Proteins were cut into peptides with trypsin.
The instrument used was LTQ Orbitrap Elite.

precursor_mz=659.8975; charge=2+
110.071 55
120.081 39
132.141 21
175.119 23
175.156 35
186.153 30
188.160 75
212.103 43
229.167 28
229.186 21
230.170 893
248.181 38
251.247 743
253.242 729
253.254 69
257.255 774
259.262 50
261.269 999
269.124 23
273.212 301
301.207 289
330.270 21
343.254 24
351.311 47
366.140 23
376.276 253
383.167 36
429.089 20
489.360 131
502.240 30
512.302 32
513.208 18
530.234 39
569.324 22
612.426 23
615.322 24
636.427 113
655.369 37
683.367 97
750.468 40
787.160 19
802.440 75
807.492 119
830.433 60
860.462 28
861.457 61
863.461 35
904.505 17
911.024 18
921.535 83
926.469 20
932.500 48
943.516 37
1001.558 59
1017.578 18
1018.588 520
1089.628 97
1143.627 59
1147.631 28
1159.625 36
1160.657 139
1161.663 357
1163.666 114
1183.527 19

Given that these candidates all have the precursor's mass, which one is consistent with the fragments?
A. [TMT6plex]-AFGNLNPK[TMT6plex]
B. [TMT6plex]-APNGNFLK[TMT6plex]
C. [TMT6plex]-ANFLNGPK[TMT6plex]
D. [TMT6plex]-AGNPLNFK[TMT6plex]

B = [TMT6plex]-APNGNFLK[TMT6plex].

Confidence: 0.99
Peak labels:
230.170,tag ion
1018.588,y7
273.212,a1
301.207,b1
376.276,y1
489.360,y2
807.492,y5
636.427,y3
683.367,b5
921.535,y6
802.440,a6
830.433,b6
1001.558,y7-NH3
750.468,y4
120.081,immonium F
530.234,int PNGNF
943.516,b7
655.369,a5
383.167,int PNGN
512.302,b3
269.124,int PNG
569.324,b4
904.505,y6-NH3